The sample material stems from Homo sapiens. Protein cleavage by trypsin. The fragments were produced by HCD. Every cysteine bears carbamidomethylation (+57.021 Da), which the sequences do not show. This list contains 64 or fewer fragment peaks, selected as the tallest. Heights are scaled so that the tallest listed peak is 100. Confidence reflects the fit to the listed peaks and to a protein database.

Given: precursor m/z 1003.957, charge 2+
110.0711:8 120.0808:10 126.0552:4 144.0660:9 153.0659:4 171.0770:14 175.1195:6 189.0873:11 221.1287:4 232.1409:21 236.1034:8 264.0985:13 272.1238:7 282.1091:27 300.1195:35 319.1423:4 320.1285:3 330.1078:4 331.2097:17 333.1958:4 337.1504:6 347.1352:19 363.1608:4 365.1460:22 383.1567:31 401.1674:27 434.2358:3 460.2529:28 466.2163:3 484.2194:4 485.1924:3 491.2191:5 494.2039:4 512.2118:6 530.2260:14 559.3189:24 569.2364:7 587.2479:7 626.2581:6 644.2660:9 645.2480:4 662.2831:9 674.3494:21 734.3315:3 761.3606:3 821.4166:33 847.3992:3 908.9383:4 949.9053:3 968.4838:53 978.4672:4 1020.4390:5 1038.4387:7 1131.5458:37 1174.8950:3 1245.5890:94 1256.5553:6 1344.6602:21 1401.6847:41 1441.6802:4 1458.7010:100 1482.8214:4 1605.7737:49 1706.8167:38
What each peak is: 175.1195 (y1 +R); 232.1409 (y2 +G); 331.2097 (y3 +V); 460.2529 (y4 +E); 559.3189 (y5 +V); 674.3494 (y6 +D); 821.4166 (y7 +F); 968.4838 (y8 +F); 1131.5458 (y9 +Y); 1245.5890 (y10 +N); 1344.6602 (y11 +V); 1401.6847 (y12 +G); 1458.7010 (y13 +G); 1605.7737 (y14 +F); 1706.8167 (y15 +T); 1441.6802 (y13-NH3); 908.9383 (y16-H2O 2+); 120.0808 (imm F)
Putative peptide: (carb)-EQTFGGVNYFFDVEVGR
ID confidence: highly likely
Formula: C91H127N23O29
Calculated mass: 2005.9170 Da
Bond coverage: 15 of 16
Organism: Homo sapiens
Stretches of unproven order: E1-Q2